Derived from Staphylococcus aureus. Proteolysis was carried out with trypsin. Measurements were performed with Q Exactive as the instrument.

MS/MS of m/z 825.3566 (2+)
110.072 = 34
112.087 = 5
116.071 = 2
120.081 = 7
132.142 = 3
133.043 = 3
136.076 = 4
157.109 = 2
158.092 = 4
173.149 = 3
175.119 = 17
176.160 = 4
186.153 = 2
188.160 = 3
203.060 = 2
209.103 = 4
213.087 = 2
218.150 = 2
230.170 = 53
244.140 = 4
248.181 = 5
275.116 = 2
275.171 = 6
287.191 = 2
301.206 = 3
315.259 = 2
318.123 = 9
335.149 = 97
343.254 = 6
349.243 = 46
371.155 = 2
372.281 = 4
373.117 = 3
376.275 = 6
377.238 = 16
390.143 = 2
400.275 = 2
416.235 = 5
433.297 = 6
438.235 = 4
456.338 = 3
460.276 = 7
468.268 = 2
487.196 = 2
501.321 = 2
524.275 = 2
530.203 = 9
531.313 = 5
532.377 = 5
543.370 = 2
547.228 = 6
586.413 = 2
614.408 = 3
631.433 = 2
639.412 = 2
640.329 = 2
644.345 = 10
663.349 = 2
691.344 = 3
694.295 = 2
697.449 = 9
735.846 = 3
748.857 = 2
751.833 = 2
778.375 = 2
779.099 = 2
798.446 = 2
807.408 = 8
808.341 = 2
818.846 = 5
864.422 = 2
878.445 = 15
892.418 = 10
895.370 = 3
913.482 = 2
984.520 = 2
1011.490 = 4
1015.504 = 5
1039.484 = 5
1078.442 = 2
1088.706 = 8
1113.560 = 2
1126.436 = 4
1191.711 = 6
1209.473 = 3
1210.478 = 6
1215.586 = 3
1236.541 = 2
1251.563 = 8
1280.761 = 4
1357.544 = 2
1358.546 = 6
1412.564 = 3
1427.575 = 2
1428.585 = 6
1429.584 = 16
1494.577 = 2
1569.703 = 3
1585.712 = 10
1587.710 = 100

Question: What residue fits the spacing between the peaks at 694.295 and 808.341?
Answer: That is a gap of 114.046, so it matches asparagine (N) (residue mass 114.043).

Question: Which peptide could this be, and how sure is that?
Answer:
#1 (tmt)-FM(ox)AC(cam)SNFPDC(cam)R (prob. 0.99)

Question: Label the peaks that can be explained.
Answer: immonium R-NH3 112.087, immonium F 120.081, immonium C(cam) 133.043, y1-H2O 157.109, y1-NH3 158.092, y1 175.119, whole tag 230.170, y2-NH3 318.123, y2 335.149, a1 349.243, internal-PDC(cam) 373.117, b1 377.238, b2-CH4SO 460.276, b2 524.275, y4-NH3 530.203, b3-CH4SO 531.313, y4 547.228, b4-CH4SO 691.344, y5 694.295, b5-CH4SO 778.375, y6 808.341, b6-CH4SO 892.418, y7 895.370, b7-CH4SO 1039.484, y9 1126.436, y10-CH4SO 1209.473, b9-CH4SO 1251.563

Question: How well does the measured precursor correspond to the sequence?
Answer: The expected m/z is 825.3572, making the error -0.8 ppm.

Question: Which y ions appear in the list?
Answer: y1, y2, y4, y5, y6, y7 and y9.